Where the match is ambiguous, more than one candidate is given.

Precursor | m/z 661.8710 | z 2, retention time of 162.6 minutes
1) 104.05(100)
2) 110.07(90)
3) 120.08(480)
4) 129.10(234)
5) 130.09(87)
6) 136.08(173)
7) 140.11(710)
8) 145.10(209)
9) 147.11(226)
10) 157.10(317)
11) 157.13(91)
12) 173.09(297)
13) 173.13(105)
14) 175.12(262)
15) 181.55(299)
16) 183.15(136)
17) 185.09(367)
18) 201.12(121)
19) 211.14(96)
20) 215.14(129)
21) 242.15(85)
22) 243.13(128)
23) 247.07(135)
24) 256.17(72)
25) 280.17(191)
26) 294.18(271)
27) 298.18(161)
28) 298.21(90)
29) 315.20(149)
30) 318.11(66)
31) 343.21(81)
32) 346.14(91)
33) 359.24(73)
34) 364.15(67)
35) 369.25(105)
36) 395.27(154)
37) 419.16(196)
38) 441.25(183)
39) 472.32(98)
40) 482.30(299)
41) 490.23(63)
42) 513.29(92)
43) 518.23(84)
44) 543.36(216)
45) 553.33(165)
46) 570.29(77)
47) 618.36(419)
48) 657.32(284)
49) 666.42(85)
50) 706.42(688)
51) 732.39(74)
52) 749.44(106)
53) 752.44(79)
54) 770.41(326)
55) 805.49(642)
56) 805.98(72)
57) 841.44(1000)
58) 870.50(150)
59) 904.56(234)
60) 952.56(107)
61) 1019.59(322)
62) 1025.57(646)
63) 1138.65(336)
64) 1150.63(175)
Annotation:
120.08 imm F
129.10 y1-H2O
130.09 y1-NH3
147.11 y1
157.10 a2
173.13 int LS-CO
183.15 int PL-CO
185.09 b2
201.12 int LS
211.14 int PL
256.17 int K[Propionyl]A
280.17 b3-H2O
294.18 y2
298.18 b3
298.21 int LK[Propionyl]
364.15 int SEF
369.25 int LK[Propionyl]A
395.27 int PLK[Propionyl]
441.25 y3
482.30 b4
513.29 y8²⁺
553.33 b5
570.29 y4
618.36 y10²⁺
657.32 y5
666.42 b6
770.41 y6
841.44 y7
1025.57 y8
1138.65 y9
Candidates:
1) SPLK[Propionyl]ALSEFFK - 90%
Mods: propionylation on K4 | Error: -0.6 ppm | Backbone bonds with an ion: 10 of 10 | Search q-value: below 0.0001 | Order not fixed by the main ion series: none

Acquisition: Species listed for the study: Escherichia coli and Homo sapiens. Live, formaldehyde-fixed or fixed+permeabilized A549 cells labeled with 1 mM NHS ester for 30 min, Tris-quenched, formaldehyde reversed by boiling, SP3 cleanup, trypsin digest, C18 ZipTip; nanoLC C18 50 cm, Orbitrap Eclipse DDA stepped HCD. Sample details: strain: A549; material: cells; treatment: 4% formaldehyde fixation; dose: 1 mM labeling reagent; time: 30 min labeling; medium: Ham's F-12K with 10% FBS. Enzyme: trypsin. How were the spectra acquired? On Orbitrap Eclipse, using HCD.